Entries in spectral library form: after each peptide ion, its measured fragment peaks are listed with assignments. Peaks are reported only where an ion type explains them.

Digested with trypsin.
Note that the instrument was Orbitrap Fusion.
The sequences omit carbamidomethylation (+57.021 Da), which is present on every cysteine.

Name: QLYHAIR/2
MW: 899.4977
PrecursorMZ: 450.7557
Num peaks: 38
136.076 66 imm. Y
157.108 2 y1-H2O+
157.133 9 internal AI-CO
158.092 10 y1-NH3+
175.119 60 y1+
181.108 7 internal HA-CO
185.128 7 internal AI
209.103 23 internal HA
214.155 36 a2+
224.139 30 b2-H2O+
225.123 4 b2-NH3+
242.149 6 b2+
248.653 67 y4++
262.634 2 b4-H2O++
271.177 5 y2-NH3+
273.134 13 internal YH-CO
288.202 20 y2+
301.129 33 internal YH
322.187 6 internal HAI
330.184 9 y5++
342.213 5 y3-NH3+
359.239 78 y3+
372.166 27 internal YHA
387.202 5 b3-H2O+
405.212 1 b3+
414.211 2 internal LYH
441.750 13 precursor-H2O++
442.241 7 precursor-NH3++
479.271 13 y4-NH3+
485.250 6 internal LYHA
496.298 81 y4+
524.261 5 b4-H2O+
525.244 12 b4-NH3+
595.297 4 b5-H2O+
596.282 5 b5-NH3+
642.335 6 y5-NH3+
659.361 100 y5+
772.445 14 y6+
Confidence in the match: 0.99

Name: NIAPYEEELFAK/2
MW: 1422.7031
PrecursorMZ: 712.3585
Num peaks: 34
120.080 4 imm. F
129.102 5 y1-H2O+
130.086 2 y1-NH3+
136.075 6 imm. Y
147.113 8 y1+
185.128 3 internal IA
200.139 100 a2+
201.123 6 y2-NH3+
211.107 10 b2-NH3+
218.150 8 y2+
228.134 51 b2+
233.128 16 internal PY-CO
261.123 9 internal PY
281.160 5 b3-H2O+
282.144 7 b3-NH3+
299.171 15 b3+
365.218 11 y3+
370.124 3 internal EEE-H2O
388.135 5 internal EEE
390.165 20 internal PYE
478.301 12 y4+
519.208 16 internal PYEE
519.247 2 internal EELF
551.196 2 internal YEEE
563.277 10 y9++
607.344 6 y5+
648.249 22 internal PYEEE
736.387 12 y6+
761.333 14 internal PYEEEL
847.420 4 y7-H2O+
865.430 15 y7+
1028.491 16 y8+
1125.545 30 y9+
1196.581 11 y10+
Confidence in the match: 0.99

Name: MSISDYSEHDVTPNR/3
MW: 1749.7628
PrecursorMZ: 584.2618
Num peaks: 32
136.076 29 imm. Y
173.128 91 internal SI-CO
175.119 28 y1+
191.085 41 a2+
199.071 8 internal SE-H2O
201.069 13 b2-H2O+
201.123 28 internal SI
217.082 7 internal SE
219.080 27 b2+
253.094 8 internal HD
288.155 7 internal SIS
314.153 12 b3-H2O+
369.188 12 y3-NH3+
386.214 42 y3+
419.712 25 y7++
469.249 9 y4-H2O+
487.262 40 y4+
527.752 11 y9++
528.255 12 y9++ isotope
586.337 32 y5+
609.283 38 y10++
666.795 35 y11++
701.299 10 y12-H2O++
701.362 51 y6+
710.311 100 y12++
766.853 25 y13++
810.372 30 y14++
838.419 50 y7+
967.457 14 y8+
1054.486 39 y9+
1419.618 8 y12+
1420.613 10 y12+ isotope
Confidence in the match: 0.99